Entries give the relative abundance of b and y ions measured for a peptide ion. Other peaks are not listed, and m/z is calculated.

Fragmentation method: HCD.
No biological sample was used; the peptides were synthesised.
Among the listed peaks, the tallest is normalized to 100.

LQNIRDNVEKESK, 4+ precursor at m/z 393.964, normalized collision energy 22
234.145	12	y2+
242.150	8	b2+
246.145	3	y4++
363.187	3	y3+
406.554	4	y10+++
417.222	4	y7++
427.728	5	b7++
444.569	67	y11+++
447.237	4	b11+++
476.248	7	b12+++
477.262	3	b8++
487.255	100	y12+++
491.282	7	y4+
552.786	3	y9++
609.328	3	y10++
620.325	5	y5+
666.349	4	y11++

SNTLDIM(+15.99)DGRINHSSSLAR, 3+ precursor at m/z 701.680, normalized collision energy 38
175.119	34	y1+
202.082	55	b2+
303.130	31	b3+
359.240	3	y3+
379.201	3	y7++
436.223	2	y8++
533.304	10	y5+
599.326	100	y11++
620.336	18	y6+
656.839	13	y12++
730.357	13	y13++
757.395	11	y7+
786.899	15	y14++
844.413	16	y15++
871.438	12	y8+
900.955	7	y16++
951.479	2	y17++
984.522	9	y9+

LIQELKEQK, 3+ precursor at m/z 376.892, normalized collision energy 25
147.113	9	y1+
227.175	11	b2+
266.658	1	y4++
275.171	10	y2+
323.200	11	y5++
355.234	3	b3+
387.721	3	y6++
404.214	7	y3+
451.751	66	y7++
484.277	3	b4+
508.293	100	y8++
532.309	11	y4+
645.393	14	y5+
774.436	27	y6+
902.494	4	y7+

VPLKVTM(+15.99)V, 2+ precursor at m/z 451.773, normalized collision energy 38
118.086	25	y1+
197.128	31	b2+
265.122	42	y2+
310.213	5	b3+
366.169	55	y3+
393.233	4	b7++
402.238	39	y7++
438.307	100	b4+
465.238	12	y4+
537.376	6	b5+
593.333	59	y5+
638.424	5	b6+
706.417	62	y6+
785.459	4	b7+
803.470	23	y7+

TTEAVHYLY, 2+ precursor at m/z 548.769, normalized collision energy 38
182.081	76	y1+
203.103	100	b2+
295.165	19	y2+
320.158	9	b6++
332.145	11	b3+
401.690	2	b7++
403.182	20	b4+
458.229	5	y3+
502.251	13	b5+
595.287	47	y4+
639.310	38	b6+
694.356	5	y5+
765.393	9	y6+
802.373	11	b7+
894.436	10	y7+
995.483	2	y8+